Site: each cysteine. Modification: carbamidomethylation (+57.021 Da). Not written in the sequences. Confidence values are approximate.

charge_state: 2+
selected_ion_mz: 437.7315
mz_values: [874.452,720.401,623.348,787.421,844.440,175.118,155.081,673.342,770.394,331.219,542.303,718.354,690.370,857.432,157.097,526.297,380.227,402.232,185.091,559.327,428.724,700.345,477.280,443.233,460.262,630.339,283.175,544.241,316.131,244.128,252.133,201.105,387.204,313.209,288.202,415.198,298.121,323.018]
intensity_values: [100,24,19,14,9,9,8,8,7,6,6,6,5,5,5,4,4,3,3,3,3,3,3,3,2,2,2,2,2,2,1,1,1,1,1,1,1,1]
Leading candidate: SPMVERR
Confidence: 0.99
Monoisotopic mass: 873.4491 Da
Intensity explained: 66%
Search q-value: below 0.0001
Taxon: Homo sapiens
Stretches of unproven order: none
Peak identities: 157.097 -> a2; 175.118 -> y1; 185.091 -> b2; 298.121 -> b3-H2O; 313.209 -> y2-H2O; 316.131 -> b3; 331.219 -> y2; 387.204 -> a4; 415.198 -> b4; 428.724 -> precursor-H2O++; 443.233 -> y3-NH3; 460.262 -> y3; 542.303 -> y4-NH3; 544.241 -> b5; 559.327 -> y4; 673.342 -> y5-NH3; 690.370 -> y5; 700.345 -> b6; 770.394 -> y6-NH3; 787.421 -> y6; 874.452 -> precursor

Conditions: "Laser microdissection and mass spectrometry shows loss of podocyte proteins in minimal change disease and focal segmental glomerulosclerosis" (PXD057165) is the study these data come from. The origin of the sample is Homo sapiens. The proteins had been digested by trypsin. Instrument: Q Exactive.